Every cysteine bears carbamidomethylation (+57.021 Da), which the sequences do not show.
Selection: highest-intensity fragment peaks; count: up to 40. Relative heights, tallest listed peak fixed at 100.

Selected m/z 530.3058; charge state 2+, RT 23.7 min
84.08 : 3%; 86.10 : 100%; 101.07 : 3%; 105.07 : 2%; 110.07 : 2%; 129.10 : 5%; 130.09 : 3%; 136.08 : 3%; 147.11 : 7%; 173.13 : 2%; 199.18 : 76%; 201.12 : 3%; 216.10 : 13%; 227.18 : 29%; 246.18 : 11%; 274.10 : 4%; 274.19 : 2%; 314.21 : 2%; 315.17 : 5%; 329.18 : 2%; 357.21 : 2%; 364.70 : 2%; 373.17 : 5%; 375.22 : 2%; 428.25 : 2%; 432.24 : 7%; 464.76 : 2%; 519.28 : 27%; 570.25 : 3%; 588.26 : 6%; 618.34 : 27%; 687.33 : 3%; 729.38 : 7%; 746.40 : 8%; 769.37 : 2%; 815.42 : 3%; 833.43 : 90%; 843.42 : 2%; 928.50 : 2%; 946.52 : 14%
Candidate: ILSQVSGEVK [0.99]
Modified residues: none; Chemical formula: C46H82N12O16; Precursor error: -0.1 ppm; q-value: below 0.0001; Protein: Phosphatidylinositol 3-kinase VPS34 (SMACR_01337, A0A8S8ZUY5); Residues: 576-585; Protein's organism: Sordaria macrospora; Order not fixed by the main ion series: none
Peak assignments:
147.11: y(1)
246.18: y(2)
375.22: y(3)
432.24: y(4)
519.28: y(5)
618.34: y(6)
746.40: y(7)
833.43: y(8)
946.52: y(9)
227.18: b(2)
314.21: b(3)
129.10: y(1)-H2O
130.09: y(1)-NH3
357.21: y(3)-H2O
729.38: y(7)-NH3
364.70: y(7)-H2O^2+
815.42: y(8)-H2O
928.50: y(9)-H2O
464.76: y(9)-H2O^2+
199.18: a(2)
173.13: internal LS-CO
201.12: internal LS
216.10: internal SQ
274.10: internal SGE
315.17: internal SQV
329.18: internal LSQ
373.17: internal VSGE
428.25: internal LSQV
84.08: imm(K-NH3)
86.10: imm(L/I)
101.07: imm(Q)

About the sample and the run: The origin of the sample is Sordaria macrospora. Cleavage enzyme: trypsin.